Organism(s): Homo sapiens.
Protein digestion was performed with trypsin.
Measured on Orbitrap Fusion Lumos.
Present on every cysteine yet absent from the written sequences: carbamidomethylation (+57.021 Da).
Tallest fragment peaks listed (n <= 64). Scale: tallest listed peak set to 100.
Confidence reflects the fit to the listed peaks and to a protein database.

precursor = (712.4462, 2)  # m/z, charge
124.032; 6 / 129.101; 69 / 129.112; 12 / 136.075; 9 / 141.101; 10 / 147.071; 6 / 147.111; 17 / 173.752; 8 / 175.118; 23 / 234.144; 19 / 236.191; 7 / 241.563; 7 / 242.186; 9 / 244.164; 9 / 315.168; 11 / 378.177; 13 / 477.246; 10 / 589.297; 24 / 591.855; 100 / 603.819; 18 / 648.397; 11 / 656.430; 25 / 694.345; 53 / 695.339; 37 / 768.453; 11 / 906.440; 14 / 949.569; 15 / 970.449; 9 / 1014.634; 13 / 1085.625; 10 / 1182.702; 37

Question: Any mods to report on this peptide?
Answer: None.

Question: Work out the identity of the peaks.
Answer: 147.111 is y1 +K | 234.144 is y2 +S | 656.430 is y6 | 1182.702 is y11 | 591.855 is y11^2 | 648.397 is y12^2 +L | 242.186 is b2 +KL | 768.453 is b7 | 129.101 is y1-18

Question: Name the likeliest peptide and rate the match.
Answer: {"KLPATEKPVLLSK": 0.99}